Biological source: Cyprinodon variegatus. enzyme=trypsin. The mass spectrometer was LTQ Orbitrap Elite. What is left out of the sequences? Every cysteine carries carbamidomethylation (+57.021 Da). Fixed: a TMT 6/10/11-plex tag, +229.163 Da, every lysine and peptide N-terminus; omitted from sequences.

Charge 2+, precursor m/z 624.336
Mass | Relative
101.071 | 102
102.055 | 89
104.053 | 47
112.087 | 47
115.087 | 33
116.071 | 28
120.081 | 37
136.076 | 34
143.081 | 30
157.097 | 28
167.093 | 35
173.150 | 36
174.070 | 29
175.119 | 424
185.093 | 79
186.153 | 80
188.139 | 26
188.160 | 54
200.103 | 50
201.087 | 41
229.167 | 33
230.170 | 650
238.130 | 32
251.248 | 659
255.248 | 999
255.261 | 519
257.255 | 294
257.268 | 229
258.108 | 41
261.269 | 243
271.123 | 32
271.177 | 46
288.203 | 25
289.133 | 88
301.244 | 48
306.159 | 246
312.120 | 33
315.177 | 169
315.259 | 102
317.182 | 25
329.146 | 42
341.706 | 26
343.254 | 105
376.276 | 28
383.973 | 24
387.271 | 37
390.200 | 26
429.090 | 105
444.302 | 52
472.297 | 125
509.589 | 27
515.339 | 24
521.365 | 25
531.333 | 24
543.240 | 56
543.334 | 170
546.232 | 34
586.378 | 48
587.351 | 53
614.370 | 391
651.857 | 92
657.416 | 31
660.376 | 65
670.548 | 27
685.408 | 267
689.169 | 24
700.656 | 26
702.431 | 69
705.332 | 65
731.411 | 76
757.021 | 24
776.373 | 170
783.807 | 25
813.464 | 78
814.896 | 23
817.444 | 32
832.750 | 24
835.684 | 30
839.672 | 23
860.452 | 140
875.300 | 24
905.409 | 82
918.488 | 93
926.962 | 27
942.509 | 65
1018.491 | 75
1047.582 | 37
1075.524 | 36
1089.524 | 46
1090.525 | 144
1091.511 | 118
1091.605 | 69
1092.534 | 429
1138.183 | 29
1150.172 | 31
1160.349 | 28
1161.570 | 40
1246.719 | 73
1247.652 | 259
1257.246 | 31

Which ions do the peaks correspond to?
imm(Q) 101.071
imm(E) 102.055
imm(M) 104.053
imm(R-NH3) 112.087
y1 175.119
intact tag 230.170
y2-NH3 289.133
y2 306.159
a1 315.259
int. AQE 329.146
b1 343.254
a2 444.302
b2 472.297
a3 515.339
b3 543.334
y4-NH3 546.232
a4 586.378
b4 614.370
a5 657.416
b5 685.408
y6 705.332
y7 776.373
b6 813.464
y8 905.409
b7 942.509

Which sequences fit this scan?
LEAAAQEMR (confidence 0.99)

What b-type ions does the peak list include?
b1, b2, b3, b4, b5, b6 and b7.

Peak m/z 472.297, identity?
The ion b2 accounts for m/z 472.297: the first 2 residues (LE), charge 1+.

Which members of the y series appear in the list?
y1, y2, y6, y7 and y8.

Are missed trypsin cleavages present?
None present.